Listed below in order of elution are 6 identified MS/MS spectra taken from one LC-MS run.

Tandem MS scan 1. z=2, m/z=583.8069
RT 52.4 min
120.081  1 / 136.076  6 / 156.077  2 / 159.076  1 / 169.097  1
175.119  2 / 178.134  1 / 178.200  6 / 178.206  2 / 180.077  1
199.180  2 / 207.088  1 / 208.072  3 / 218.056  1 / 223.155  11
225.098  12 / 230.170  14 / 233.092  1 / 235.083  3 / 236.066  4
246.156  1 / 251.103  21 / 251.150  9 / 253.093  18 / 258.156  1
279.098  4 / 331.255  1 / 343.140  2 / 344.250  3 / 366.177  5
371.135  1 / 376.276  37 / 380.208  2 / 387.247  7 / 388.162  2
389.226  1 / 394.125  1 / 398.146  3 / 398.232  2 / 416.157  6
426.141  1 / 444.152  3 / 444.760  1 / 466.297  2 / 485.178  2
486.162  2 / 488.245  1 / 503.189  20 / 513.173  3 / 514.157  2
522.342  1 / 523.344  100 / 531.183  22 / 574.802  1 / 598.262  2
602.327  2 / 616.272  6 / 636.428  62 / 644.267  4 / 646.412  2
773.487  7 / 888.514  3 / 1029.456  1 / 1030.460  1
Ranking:
1. DYDHLFK[+229.1629] (confidence 95%)
Mods: a TMT 6/10/11-plex tag on K7
Cleavages seen: 5 of 6
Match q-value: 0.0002
Observed mass: 1165.599 Da
Identified fragments:
120.081  1 [imm. F] / 136.076  6 [imm. Y] / 156.077  2 [unassigned] / 159.076  1 [unassigned] / 169.097  1 [unassigned]
175.119  2 [unassigned] / 178.134  1 [unassigned] / 178.200  6 [unassigned] / 178.206  2 [unassigned] / 180.077  1 [unassigned]
199.180  2 [unassigned] / 207.088  1 [unassigned] / 208.072  3 [unassigned] / 218.056  1 [unassigned] / 223.155  11 [internal HL-CO]
225.098  12 [internal DH-CO] / 230.170  14 [whole tag] / 233.092  1 [unassigned] / 235.083  3 [unassigned] / 236.066  4 [unassigned]
246.156  1 [unassigned] / 251.103  21 [a2] / 251.150  9 [internal HL] / 253.093  18 [internal DH] / 258.156  1 [unassigned]
279.098  4 [b2] / 331.255  1 [unassigned] / 343.140  2 [unassigned] / 344.250  3 [unassigned] / 366.177  5 [internal DHL]
371.135  1 [unassigned] / 376.276  37 [y1] / 380.208  2 [unassigned] / 387.247  7 [y4++] / 388.162  2 [unassigned]
389.226  1 [unassigned] / 394.125  1 [b3] / 398.146  3 [unassigned] / 398.232  2 [unassigned] / 416.157  6 [internal YDH]
426.141  1 [unassigned] / 444.152  3 [unassigned] / 444.760  1 [y5++] / 466.297  2 [unassigned] / 485.178  2 [unassigned]
486.162  2 [unassigned] / 488.245  1 [unassigned] / 503.189  20 [a4] / 513.173  3 [b4-H2O] / 514.157  2 [unassigned]
522.342  1 [unassigned] / 523.344  100 [y2] / 531.183  22 [b4] / 574.802  1 [p-H2O++] / 598.262  2 [unassigned]
602.327  2 [unassigned] / 616.272  6 [a5] / 636.428  62 [y3] / 644.267  4 [b5] / 646.412  2 [unassigned]
773.487  7 [y4] / 888.514  3 [y5] / 1029.456  1 [unassigned] / 1030.460  1 [unassigned]

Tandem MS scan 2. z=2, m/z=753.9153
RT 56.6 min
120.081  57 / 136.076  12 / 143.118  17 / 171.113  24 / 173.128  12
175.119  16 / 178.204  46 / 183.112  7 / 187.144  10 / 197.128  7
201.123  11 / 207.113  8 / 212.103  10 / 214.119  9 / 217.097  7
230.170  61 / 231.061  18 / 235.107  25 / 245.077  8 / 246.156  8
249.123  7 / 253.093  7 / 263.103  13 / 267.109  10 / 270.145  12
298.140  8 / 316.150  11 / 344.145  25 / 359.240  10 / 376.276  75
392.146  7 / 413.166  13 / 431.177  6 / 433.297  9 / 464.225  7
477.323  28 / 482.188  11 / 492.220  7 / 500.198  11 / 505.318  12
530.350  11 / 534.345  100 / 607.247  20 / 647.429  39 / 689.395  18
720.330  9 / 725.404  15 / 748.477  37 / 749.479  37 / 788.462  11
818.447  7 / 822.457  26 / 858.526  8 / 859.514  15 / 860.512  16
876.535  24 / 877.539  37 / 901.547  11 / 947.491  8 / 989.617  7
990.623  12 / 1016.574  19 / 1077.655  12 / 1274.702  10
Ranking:
1. DDLSSIQTLGTK[+229.1629] (confidence 99%)
Mods: a TMT 6/10/11-plex tag on K12
Cleavages seen: 10 of 11
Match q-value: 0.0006
Observed mass: 1505.816 Da
Identified fragments:
120.081  57 [unassigned] / 136.076  12 [unassigned] / 143.118  17 [unassigned] / 171.113  24 [unassigned] / 173.128  12 [unassigned]
175.119  16 [unassigned] / 178.204  46 [unassigned] / 183.112  7 [unassigned] / 187.144  10 [unassigned] / 197.128  7 [unassigned]
201.123  11 [unassigned] / 207.113  8 [unassigned] / 212.103  10 [unassigned] / 214.119  9 [unassigned] / 217.097  7 [unassigned]
230.170  61 [whole tag] / 231.061  18 [b2] / 235.107  25 [unassigned] / 245.077  8 [unassigned] / 246.156  8 [unassigned]
249.123  7 [unassigned] / 253.093  7 [unassigned] / 263.103  13 [unassigned] / 267.109  10 [unassigned] / 270.145  12 [unassigned]
298.140  8 [unassigned] / 316.150  11 [a3] / 344.145  25 [b3] / 359.240  10 [unassigned] / 376.276  75 [y1]
392.146  7 [unassigned] / 413.166  13 [b4-H2O] / 431.177  6 [b4] / 433.297  9 [unassigned] / 464.225  7 [unassigned]
477.323  28 [y2] / 482.188  11 [unassigned] / 492.220  7 [unassigned] / 500.198  11 [b5-H2O] / 505.318  12 [unassigned]
530.350  11 [unassigned] / 534.345  100 [y3] / 607.247  20 [unassigned] / 647.429  39 [y4] / 689.395  18 [unassigned]
720.330  9 [unassigned] / 725.404  15 [unassigned] / 748.477  37 [y5] / 749.479  37 [unassigned] / 788.462  11 [unassigned]
818.447  7 [unassigned] / 822.457  26 [unassigned] / 858.526  8 [y6-H2O] / 859.514  15 [y6-NH3] / 860.512  16 [y6-NH3 M+1]
876.535  24 [y6] / 877.539  37 [unassigned] / 901.547  11 [unassigned] / 947.491  8 [unassigned] / 989.617  7 [y7]
990.623  12 [unassigned] / 1016.574  19 [unassigned] / 1077.655  12 [unassigned] / 1274.702  10 [unassigned]

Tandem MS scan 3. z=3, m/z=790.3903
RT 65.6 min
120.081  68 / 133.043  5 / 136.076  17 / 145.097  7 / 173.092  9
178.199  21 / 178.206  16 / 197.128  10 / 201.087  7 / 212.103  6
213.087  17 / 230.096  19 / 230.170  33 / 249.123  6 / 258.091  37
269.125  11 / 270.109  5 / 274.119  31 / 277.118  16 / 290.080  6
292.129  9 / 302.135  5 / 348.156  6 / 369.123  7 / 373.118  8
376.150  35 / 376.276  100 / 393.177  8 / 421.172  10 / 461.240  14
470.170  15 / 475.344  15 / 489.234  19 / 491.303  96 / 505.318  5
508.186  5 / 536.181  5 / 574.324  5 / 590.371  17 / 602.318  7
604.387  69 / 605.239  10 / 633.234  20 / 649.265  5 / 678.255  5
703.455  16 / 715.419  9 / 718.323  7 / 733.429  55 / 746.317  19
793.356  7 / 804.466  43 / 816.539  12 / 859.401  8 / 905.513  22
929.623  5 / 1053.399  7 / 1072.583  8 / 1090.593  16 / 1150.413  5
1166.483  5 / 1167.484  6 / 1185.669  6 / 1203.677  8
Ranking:
1. GSFEPC[+57.0215]PDYILGQTAEIDK[+229.1629] (confidence 99%)
Mods: carbamidomethylation on C6 and a TMT 6/10/11-plex tag on K19
Cleavages seen: 12 of 18
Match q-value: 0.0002
Observed mass: 2368.149 Da
Identified fragments:
120.081  68 [imm. F] / 133.043  5 [imm. C(cam)] / 136.076  17 [imm. Y] / 145.097  7 [internal TA-CO] / 173.092  9 [internal TA]
178.199  21 [unassigned] / 178.206  16 [unassigned] / 197.128  10 [unassigned] / 201.087  7 [internal AE] / 212.103  6 [unassigned]
213.087  17 [internal PD] / 230.096  19 [internal PC[+57.0215]-CO] / 230.170  33 [whole tag] / 249.123  6 [internal FE-CO] / 258.091  37 [internal PC[+57.0215]]
269.125  11 [unassigned] / 270.109  5 [unassigned] / 274.119  31 [b3-H2O] / 277.118  16 [internal FE] / 290.080  6 [unassigned]
292.129  9 [b3] / 302.135  5 [internal TAE] / 348.156  6 [unassigned] / 369.123  7 [unassigned] / 373.118  8 [internal C[+57.0215]PD]
376.150  35 [internal PDY] / 376.276  100 [y1] / 393.177  8 [a4] / 421.172  10 [b4] / 461.240  14 [unassigned]
470.170  15 [internal PC[+57.0215]PD] / 475.344  15 [unassigned] / 489.234  19 [internal PDYI] / 491.303  96 [y2] / 505.318  5 [unassigned]
508.186  5 [unassigned] / 536.181  5 [internal C[+57.0215]PDY] / 574.324  5 [unassigned] / 590.371  17 [unassigned] / 602.318  7 [internal PDYIL]
604.387  69 [y3] / 605.239  10 [unassigned] / 633.234  20 [internal PC[+57.0215]PDY] / 649.265  5 [unassigned] / 678.255  5 [b6]
703.455  16 [unassigned] / 715.419  9 [y4-H2O] / 718.323  7 [unassigned] / 733.429  55 [y4] / 746.317  19 [internal PC[+57.0215]PDYI]
793.356  7 [unassigned] / 804.466  43 [y5] / 816.539  12 [unassigned] / 859.401  8 [unassigned] / 905.513  22 [y6]
929.623  5 [unassigned] / 1053.399  7 [b9] / 1072.583  8 [y8-H2O] / 1090.593  16 [y8] / 1150.413  5 [unassigned]
1166.483  5 [b10] / 1167.484  6 [b10 M+1] / 1185.669  6 [y9-H2O] / 1203.677  8 [y9]

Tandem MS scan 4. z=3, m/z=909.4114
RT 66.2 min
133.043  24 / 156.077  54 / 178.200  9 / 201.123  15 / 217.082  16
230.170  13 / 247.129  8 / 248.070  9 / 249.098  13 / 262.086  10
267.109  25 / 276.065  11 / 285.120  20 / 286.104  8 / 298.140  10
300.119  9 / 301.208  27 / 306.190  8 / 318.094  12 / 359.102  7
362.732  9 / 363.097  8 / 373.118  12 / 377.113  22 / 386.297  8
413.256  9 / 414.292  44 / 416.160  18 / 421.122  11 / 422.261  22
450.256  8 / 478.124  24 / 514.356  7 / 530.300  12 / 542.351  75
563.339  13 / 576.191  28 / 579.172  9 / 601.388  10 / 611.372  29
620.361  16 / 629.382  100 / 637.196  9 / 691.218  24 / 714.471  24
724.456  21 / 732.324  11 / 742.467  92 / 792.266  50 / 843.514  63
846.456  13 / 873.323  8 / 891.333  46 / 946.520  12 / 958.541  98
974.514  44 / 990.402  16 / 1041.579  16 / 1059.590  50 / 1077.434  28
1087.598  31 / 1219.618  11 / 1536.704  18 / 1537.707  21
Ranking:
1. [+229.1629]-AIQSLTDTC[+57.0215]SDDLSVVTDC[+57.0215]MEH (confidence 99%)
Mods: a TMT 6/10/11-plex tag on the N-terminus, carbamidomethylation on C9 and carbamidomethylation on C19
Cleavages seen: 19 of 21
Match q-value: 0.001
Observed mass: 2725.212 Da
Identified fragments:
133.043  24 [imm. C(cam)] / 156.077  54 [y1] / 178.200  9 [unassigned] / 201.123  15 [internal SL] / 217.082  16 [internal TD]
230.170  13 [whole tag] / 247.129  8 [unassigned] / 248.070  9 [internal C[+57.0215]S] / 249.098  13 [unassigned] / 262.086  10 [internal TC[+57.0215]]
267.109  25 [y2-H2O] / 276.065  11 [internal DC[+57.0215]] / 285.120  20 [y2] / 286.104  8 [unassigned] / 298.140  10 [unassigned]
300.119  9 [unassigned] / 301.208  27 [b1] / 306.190  8 [unassigned] / 318.094  12 [internal SDD] / 359.102  7 [internal DTC[+57.0215]-H2O]
362.732  9 [unassigned] / 363.097  8 [internal C[+57.0215]SD] / 373.118  12 [unassigned] / 377.113  22 [internal DTC[+57.0215]] / 386.297  8 [a2]
413.256  9 [unassigned] / 414.292  44 [b2] / 416.160  18 [y3] / 421.122  11 [internal C[+57.0215]ME] / 422.261  22 [unassigned]
450.256  8 [unassigned] / 478.124  24 [internal C[+57.0215]SDD] / 514.356  7 [a3] / 530.300  12 [unassigned] / 542.351  75 [b3]
563.339  13 [unassigned] / 576.191  28 [y4] / 579.172  9 [unassigned] / 601.388  10 [a4] / 611.372  29 [b4-H2O]
620.361  16 [unassigned] / 629.382  100 [b4] / 637.196  9 [unassigned] / 691.218  24 [y5] / 714.471  24 [a5]
724.456  21 [b5-H2O] / 732.324  11 [unassigned] / 742.467  92 [b5] / 792.266  50 [y6] / 843.514  63 [b6]
846.456  13 [unassigned] / 873.323  8 [y7-H2O] / 891.333  46 [y7] / 946.520  12 [unassigned] / 958.541  98 [b7]
974.514  44 [unassigned] / 990.402  16 [y8] / 1041.579  16 [b8-H2O] / 1059.590  50 [b8] / 1077.434  28 [y9]
1087.598  31 [unassigned] / 1219.618  11 [b9] / 1536.704  18 [b12] / 1537.707  21 [b12 M+1]

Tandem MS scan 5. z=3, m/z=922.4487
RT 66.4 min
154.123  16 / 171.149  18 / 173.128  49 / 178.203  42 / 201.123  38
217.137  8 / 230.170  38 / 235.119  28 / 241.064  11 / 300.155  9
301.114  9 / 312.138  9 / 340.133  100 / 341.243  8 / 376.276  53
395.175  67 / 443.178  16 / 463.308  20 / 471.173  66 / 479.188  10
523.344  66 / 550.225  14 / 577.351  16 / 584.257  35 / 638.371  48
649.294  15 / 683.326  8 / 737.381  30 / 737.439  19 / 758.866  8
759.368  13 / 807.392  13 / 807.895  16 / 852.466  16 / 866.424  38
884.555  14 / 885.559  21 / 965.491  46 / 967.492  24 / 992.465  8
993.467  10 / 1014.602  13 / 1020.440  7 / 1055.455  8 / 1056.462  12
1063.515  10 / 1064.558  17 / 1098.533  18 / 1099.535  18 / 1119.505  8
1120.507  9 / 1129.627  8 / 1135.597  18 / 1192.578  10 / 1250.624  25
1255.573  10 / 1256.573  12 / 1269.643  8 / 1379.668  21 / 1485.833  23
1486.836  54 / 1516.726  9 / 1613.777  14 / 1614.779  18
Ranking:
1. TVLSANADHM[+15.9949]AQIEGLMDDVDFK[+229.1629] (confidence 85%)
Mods: oxidation on M10 and a TMT 6/10/11-plex tag on K23
Cleavages seen: 9 of 22
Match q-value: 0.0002
Observed mass: 2764.324 Da
Identified fragments:
154.123  16 [unassigned] / 171.149  18 [unassigned] / 173.128  49 [a2] / 178.203  42 [unassigned] / 201.123  38 [b2]
217.137  8 [unassigned] / 230.170  38 [whole tag] / 235.119  28 [unassigned] / 241.064  11 [unassigned] / 300.155  9 [internal IEG]
301.114  9 [internal NAD] / 312.138  9 [unassigned] / 340.133  100 [unassigned] / 341.243  8 [unassigned] / 376.276  53 [y1]
395.175  67 [unassigned] / 443.178  16 [unassigned] / 463.308  20 [unassigned] / 471.173  66 [unassigned] / 479.188  10 [unassigned]
523.344  66 [y2] / 550.225  14 [unassigned] / 577.351  16 [unassigned] / 584.257  35 [unassigned] / 638.371  48 [y3]
649.294  15 [unassigned] / 683.326  8 [unassigned] / 737.381  30 [unassigned] / 737.439  19 [y4] / 758.866  8 [unassigned]
759.368  13 [unassigned] / 807.392  13 [unassigned] / 807.895  16 [unassigned] / 852.466  16 [y5] / 866.424  38 [unassigned]
884.555  14 [unassigned] / 885.559  21 [unassigned] / 965.491  46 [unassigned] / 967.492  24 [y6] / 992.465  8 [unassigned]
993.467  10 [unassigned] / 1014.602  13 [unassigned] / 1020.440  7 [unassigned] / 1055.455  8 [unassigned] / 1056.462  12 [unassigned]
1063.515  10 [b11-CH4SO] / 1064.558  17 [unassigned] / 1098.533  18 [y7] / 1099.535  18 [y7 M+1] / 1119.505  8 [unassigned]
1120.507  9 [unassigned] / 1129.627  8 [unassigned] / 1135.597  18 [unassigned] / 1192.578  10 [unassigned] / 1250.624  25 [y9-H2O]
1255.573  10 [b12] / 1256.573  12 [b12 M+1] / 1269.643  8 [unassigned] / 1379.668  21 [y10-H2O] / 1485.833  23 [unassigned]
1486.836  54 [unassigned] / 1516.726  9 [unassigned] / 1613.777  14 [unassigned] / 1614.779  18 [unassigned]

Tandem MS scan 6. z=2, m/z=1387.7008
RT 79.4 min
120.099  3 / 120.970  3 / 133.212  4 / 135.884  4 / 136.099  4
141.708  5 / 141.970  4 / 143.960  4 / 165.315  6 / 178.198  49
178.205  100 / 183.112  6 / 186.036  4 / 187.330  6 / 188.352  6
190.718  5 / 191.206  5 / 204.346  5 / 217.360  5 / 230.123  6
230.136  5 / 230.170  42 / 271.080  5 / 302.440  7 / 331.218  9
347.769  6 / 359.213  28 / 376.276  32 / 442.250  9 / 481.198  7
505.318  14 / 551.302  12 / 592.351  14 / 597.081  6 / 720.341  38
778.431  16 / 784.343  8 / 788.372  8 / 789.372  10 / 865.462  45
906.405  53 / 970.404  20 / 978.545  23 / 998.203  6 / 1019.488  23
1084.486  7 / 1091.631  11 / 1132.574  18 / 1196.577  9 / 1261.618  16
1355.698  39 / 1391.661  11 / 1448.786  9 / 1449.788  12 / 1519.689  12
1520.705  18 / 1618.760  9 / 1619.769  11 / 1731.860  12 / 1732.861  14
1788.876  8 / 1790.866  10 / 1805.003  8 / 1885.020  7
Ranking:
1. [+229.1629]-EM[+15.9949]YDADLLEEEVIISWSEK[+229.1629] via the M+1 peak (confidence 99%)
Mods: a TMT 6/10/11-plex tag on the N-terminus, oxidation on M2 and a TMT 6/10/11-plex tag on K19
Cleavages seen: 12 of 18
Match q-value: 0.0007
Observed mass: 2773.387 Da (M+1 peak)
Identified fragments:
120.099  3 [unassigned] / 120.970  3 [unassigned] / 133.212  4 [unassigned] / 135.884  4 [unassigned] / 136.099  4 [unassigned]
141.708  5 [unassigned] / 141.970  4 [unassigned] / 143.960  4 [unassigned] / 165.315  6 [unassigned] / 178.198  49 [unassigned]
178.205  100 [unassigned] / 183.112  6 [unassigned] / 186.036  4 [unassigned] / 187.330  6 [unassigned] / 188.352  6 [unassigned]
190.718  5 [unassigned] / 191.206  5 [unassigned] / 204.346  5 [unassigned] / 217.360  5 [unassigned] / 230.123  6 [unassigned]
230.136  5 [unassigned] / 230.170  42 [whole tag] / 271.080  5 [unassigned] / 302.440  7 [unassigned] / 331.218  9 [a1]
347.769  6 [unassigned] / 359.213  28 [b1] / 376.276  32 [y1] / 442.250  9 [b2-CH4SO] / 481.198  7 [unassigned]
505.318  14 [y2] / 551.302  12 [unassigned] / 592.351  14 [y3] / 597.081  6 [unassigned] / 720.341  38 [b4-CH4SO]
778.431  16 [y4] / 784.343  8 [b4] / 788.372  8 [unassigned] / 789.372  10 [unassigned] / 865.462  45 [y5]
906.405  53 [b6-CH4SO] / 970.404  20 [b6] / 978.545  23 [y6] / 998.203  6 [unassigned] / 1019.488  23 [b7-CH4SO]
1084.486  7 [unassigned] / 1091.631  11 [y7] / 1132.574  18 [b8-CH4SO] / 1196.577  9 [b8] / 1261.618  16 [b9-CH4SO]
1355.698  39 [unassigned] / 1391.661  11 [unassigned] / 1448.786  9 [y10] / 1449.788  12 [y10 M+1] / 1519.689  12 [unassigned]
1520.705  18 [unassigned] / 1618.760  9 [b12-CH4SO] / 1619.769  11 [b12-CH4SO M+1] / 1731.860  12 [b13-CH4SO] / 1732.861  14 [b13-CH4SO M+1]
1788.876  8 [unassigned] / 1790.866  10 [unassigned] / 1805.003  8 [unassigned] / 1885.020  7 [unassigned]

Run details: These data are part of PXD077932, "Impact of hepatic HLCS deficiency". The sample under study is from Mus musculus. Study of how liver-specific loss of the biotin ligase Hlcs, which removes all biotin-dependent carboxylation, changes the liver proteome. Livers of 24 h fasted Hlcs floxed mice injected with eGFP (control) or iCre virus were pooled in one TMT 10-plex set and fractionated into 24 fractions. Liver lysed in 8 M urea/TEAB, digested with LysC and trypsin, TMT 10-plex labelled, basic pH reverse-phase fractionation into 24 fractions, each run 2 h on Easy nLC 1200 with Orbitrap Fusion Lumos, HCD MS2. Conditions of this sample: run type: fraction series; material: liver; genotype: Hlcs floxed; time: 24 h fasted; tmt mix: eGFP-injected control and iCre-injected Hlcs liver knockout; fraction: 19. Digestion: trypsin. Mass spectrometer Orbitrap Fusion Lumos, fragmentation HCD.